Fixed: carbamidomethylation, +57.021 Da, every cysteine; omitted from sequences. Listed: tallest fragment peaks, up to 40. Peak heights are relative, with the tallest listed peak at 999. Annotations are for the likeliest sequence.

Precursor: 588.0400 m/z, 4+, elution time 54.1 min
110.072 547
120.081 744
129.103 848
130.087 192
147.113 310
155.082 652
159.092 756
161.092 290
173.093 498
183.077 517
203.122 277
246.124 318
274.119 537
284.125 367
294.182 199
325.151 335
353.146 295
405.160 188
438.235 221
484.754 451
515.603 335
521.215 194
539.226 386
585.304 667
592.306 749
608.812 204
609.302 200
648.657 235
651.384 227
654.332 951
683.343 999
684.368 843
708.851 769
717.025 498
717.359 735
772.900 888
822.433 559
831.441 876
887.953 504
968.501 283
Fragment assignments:
147.113	y1 +K
294.182	y2 +F
438.235	y4 +GS
585.304	y5 +F
684.368	y6 +V
831.441	y7 +F
968.501	y8 +H
484.754	y8²⁺
608.812	y10²⁺ +TF
708.851	y12²⁺ +AE
772.900	y13²⁺ +K
515.603	y13³⁺
822.433	y14²⁺ +V
887.953	y15²⁺ +M
592.306	y15³⁺
654.332	y16³⁺ +W
683.343	y17³⁺ +S
717.025	y18³⁺ +T
129.103	y1-H2O
130.087	y1-NH3
183.077	b2-H2O
284.125	b3-H2O
173.093	a2
246.124	int. SW-CO
274.119	int. SW
405.160	int. SWM
110.072	imm(H)
120.081	imm(F)
159.092	imm(W)
717.359	y18³⁺ iso1
Interpretation: EATSWMVKAETFHFVFGSFK
Conf.: 0.99
Modified residues: none
Elemental formula: C112H157N25O29S
Backbone bonds with an ion: 15 of 19
From protein: EP300-interacting inhibitor of differentiation 3 (EID3, Q8N140)
Residues whose order the peaks leave open: E1-A2, A9-E10, T11-F12, G17-S18

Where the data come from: Species of origin: Homo sapiens. The digestion used trypsin. Fragment ions were generated by HCD.